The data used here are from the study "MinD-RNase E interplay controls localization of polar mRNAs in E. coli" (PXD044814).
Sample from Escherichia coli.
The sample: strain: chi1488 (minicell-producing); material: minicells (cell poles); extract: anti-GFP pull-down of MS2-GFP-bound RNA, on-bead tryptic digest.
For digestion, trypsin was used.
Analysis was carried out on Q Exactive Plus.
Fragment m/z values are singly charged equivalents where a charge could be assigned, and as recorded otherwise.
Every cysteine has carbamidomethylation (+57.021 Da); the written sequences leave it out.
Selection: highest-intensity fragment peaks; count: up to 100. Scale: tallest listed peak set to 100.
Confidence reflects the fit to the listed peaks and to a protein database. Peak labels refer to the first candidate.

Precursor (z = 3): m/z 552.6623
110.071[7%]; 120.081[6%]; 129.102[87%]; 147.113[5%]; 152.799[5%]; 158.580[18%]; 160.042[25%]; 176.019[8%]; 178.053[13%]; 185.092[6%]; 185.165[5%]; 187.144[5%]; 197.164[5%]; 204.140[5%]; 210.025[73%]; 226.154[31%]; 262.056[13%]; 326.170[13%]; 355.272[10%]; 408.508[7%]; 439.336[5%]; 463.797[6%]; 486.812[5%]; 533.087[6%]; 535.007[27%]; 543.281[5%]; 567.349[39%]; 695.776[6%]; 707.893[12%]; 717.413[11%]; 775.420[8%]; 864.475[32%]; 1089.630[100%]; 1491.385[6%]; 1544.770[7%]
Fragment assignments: y(1) +K = 147.11, y(7) = 717.41, y(8) +F = 864.48, y(10) +PK = 1089.63, y(13) 2+ +LPD = 707.89, b(3) +KIL = 355.27, b(5) +PD = 567.35, y(1)-H2O = 129.10, int(LPD) = 326.17, immonium F = 120.08
Best match: KILPDPKFGSELLAK, probability 90%
Calculated monoisotopic mass: 1654.9658 Da; Precursor error: -0.4 ppm; Species: Escherichia coli